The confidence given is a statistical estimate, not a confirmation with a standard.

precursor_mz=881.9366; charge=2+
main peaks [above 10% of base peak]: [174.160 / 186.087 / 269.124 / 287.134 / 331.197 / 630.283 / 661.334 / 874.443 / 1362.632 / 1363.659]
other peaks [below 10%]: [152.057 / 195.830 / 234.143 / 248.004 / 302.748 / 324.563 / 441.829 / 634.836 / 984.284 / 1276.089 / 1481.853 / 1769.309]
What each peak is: 331.197 [y3] | 269.124 [b3-H2O] | 186.087 [b2] | 661.334 [y6] | 874.443 [y8] | 287.134 [b3] | 234.143 [y2]
Top candidate: NATLGGTC[Carbamidomethyl]LNVGC[Carbamidomethyl]IPSK at M+1 0.90
PTMs: carbamidomethylation on C8 and carbamidomethylation on C13; Elemental formula: C72H124N22O25S2; Bond coverage: 6 of 16; Order not fixed by the main ion series: N1-A2, L4-L9, N10-V11, G12-I14, S16-K17

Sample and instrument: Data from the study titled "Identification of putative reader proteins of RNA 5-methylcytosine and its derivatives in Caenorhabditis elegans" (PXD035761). Sample origin: Caenorhabditis elegans. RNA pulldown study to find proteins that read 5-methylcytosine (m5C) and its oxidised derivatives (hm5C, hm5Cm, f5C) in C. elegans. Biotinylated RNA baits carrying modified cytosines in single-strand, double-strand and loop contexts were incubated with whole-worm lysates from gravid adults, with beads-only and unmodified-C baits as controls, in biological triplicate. Experimental condition: material: whole worm lysate, RNA bait pulldown; time: gravid adult; medium: NGM plates with E. coli HB101. Peptides were generated by digestion with trypsin. The instrument was Q Exactive. Where isotope peaks gave a fragment's charge, it was converted to its singly charged m/z.